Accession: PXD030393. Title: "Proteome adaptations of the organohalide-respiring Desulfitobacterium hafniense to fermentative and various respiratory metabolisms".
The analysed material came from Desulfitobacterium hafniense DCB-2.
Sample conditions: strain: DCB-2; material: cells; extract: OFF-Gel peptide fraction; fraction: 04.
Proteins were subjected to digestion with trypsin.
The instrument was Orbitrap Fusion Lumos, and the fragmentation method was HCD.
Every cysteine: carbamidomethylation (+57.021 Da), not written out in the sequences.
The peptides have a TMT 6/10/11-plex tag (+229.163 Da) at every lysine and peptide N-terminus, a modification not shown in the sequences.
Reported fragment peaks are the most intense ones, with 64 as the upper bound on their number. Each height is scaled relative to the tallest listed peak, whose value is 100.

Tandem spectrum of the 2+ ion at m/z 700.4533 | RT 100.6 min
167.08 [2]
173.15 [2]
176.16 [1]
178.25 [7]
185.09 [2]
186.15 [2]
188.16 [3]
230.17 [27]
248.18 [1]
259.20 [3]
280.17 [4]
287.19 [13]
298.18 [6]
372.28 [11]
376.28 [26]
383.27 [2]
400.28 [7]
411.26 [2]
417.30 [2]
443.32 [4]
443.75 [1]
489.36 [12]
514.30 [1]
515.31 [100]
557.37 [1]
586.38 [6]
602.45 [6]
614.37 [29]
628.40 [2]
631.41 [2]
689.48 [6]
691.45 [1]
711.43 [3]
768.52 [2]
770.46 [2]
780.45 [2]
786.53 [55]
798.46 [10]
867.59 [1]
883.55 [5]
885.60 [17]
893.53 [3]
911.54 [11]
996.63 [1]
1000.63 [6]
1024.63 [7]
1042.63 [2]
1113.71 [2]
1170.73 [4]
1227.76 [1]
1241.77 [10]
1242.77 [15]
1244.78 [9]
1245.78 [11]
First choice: GIDVPSLIK
How sure: firm
Modifications: only the fixed ones; Formula: C59[13C]8H116N12[15N]2O17; Calculated monoisotopic mass: 1398.8852 Da; Precursor neutral mass: 1398.892 Da; Cleavage: one end was not made by the enzyme; Order not shown by the fragments: none
Assigned peaks:
167.08: int. PS-H2O
185.09: int. PS
230.17: intact tag
259.20: a1
280.17: int. PSL-H2O
287.19: b1
298.18: int. PSL
372.28: a2
376.28: y1
400.28: b2
411.26: int. PSLI
489.36: y2
515.31: b3
586.38: a4
602.45: y3
614.37: b4
689.48: y4
691.45: p-H2O²⁺
711.43: b5
768.52: y5-H2O
770.46: a6
780.45: b6-H2O
786.53: y5
798.46: b6
867.59: y6-H2O
883.55: a7
885.60: y6
893.53: b7-H2O
911.54: b7
996.63: a8
1000.63: y7
1024.63: b8
1113.71: y8